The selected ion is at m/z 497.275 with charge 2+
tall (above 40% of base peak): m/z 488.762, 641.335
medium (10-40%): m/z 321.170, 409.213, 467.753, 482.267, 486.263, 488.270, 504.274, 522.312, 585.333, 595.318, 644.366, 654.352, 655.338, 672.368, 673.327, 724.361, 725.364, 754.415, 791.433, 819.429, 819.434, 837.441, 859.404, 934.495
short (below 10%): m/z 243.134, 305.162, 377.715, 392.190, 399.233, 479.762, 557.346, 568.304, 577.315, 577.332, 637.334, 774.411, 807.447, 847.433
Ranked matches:
1) RLESVSFR (confidence 99%)
Chemical formula: C43H72N14O13
Backbone bonds with an ion: 7 of 7
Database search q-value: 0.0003
Neutral mass: 992.535 Da
Order taken from the database: none
Fragment assignments: 243.134 -> int(LE); 305.162 -> y2-NH3; 392.190 -> y3-NH3; 399.233 -> b3; 409.213 -> y3; 486.263 -> b4; 488.270 -> parent-H2O^2; 488.762 -> parent-NH3^2; 568.304 -> b5-NH3; 577.315 -> y5-H2O; 585.333 -> b5; 595.318 -> y5; 644.366 -> a6; 654.352 -> b6-H2O; 655.338 -> b6-NH3; 672.368 -> b6; 724.361 -> y6; 791.433 -> a7; 819.434 -> b7; 837.441 -> y7

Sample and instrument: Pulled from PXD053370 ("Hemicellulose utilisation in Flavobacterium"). Material from Flavobacterium sp. F52 was analysed. Sample details: strain: DSM2064 (UW101); material: whole cells; medium: minimal A medium with xyloglucan. enzyme=trypsin. MS instrument: Orbitrap Fusion.